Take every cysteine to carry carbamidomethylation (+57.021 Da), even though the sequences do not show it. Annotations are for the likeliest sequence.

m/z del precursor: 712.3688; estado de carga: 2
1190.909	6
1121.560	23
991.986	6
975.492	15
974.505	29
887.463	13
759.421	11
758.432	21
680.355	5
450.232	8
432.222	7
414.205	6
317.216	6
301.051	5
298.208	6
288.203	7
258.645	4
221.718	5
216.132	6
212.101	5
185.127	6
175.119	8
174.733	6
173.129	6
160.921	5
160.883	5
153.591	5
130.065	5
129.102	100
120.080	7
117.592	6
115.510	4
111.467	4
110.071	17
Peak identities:
y1: 175.119
y2: 288.203
y7: 758.432
y8: 887.463
y9: 974.505
y10: 1121.560
b4: 450.232
b4-18: 432.222
imm F: 120.080
First choice: SSKFSEGGWGIIR
ID confidence: 99%
Next best: none found
Elemental formula: C64H98N18O19
Theoretical neutral mass: 1422.7256 Da
Mass error: -1.8 ppm
Intensity explained: 33%
Bond coverage: 6 of 12
Precursor neutral mass: 1422.723 Da
Order not fixed by the main ion series: S1-K3, G7-I11

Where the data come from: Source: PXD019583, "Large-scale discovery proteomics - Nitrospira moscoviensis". Sample from Nitrospira moscoviensis. Conditions of this sample: run type: fraction series; strain: M-1; genome: NZ_CP011801.1; material: cells; medium: NOB mineral salts medium with nitrite; setting: membrane bioreactor, steady state; extract: soluble protein fraction, high pH reversed-phase fractionated; fraction: high pH fraction 6. Enzymatic digestion was performed using trypsin. Mass spectrometer: Q Exactive.